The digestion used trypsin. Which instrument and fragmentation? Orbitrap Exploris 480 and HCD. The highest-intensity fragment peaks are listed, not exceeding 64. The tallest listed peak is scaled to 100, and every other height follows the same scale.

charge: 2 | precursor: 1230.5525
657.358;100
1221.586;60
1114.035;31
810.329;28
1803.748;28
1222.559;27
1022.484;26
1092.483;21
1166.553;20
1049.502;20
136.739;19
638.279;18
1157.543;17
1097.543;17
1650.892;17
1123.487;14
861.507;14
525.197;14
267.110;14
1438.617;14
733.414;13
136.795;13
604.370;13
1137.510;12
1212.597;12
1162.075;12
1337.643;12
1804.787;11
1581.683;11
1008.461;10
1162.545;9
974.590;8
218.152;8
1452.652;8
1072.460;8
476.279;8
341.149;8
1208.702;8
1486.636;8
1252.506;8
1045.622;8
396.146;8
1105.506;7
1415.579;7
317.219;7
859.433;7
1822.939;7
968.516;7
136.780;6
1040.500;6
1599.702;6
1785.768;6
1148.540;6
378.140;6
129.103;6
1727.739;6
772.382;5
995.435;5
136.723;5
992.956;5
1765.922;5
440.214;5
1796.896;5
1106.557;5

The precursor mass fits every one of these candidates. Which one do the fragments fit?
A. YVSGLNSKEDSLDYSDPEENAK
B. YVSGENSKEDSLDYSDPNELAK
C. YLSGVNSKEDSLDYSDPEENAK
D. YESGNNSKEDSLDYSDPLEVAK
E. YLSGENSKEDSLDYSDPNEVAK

E.

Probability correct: 90%
Interpreted peaks:
y1-H2O 129.103
y2 218.152
y3 317.219
internal PNE 341.149
internal PNEV 440.214
y6 657.358
y7 772.382
y8 859.433
b9 1008.461
y9 1022.484
b19^2 1072.460
y20^2 1092.483
b10 1123.487
y10 1137.510
y12 1337.643
b13 1438.617
y13 1452.652
y14 1581.683
b16-H2O 1785.768
b16 1803.748
Probably co-isolated: HEEELGDANQEYALKEKIESK (2+), giving b2 267.110, b4 525.197, y5 604.370, b5 638.279, y6 733.414, b7 810.329, y7 861.507, y8 974.590, y9 1045.622, b11 1252.506, b12 1415.579, b14 1599.702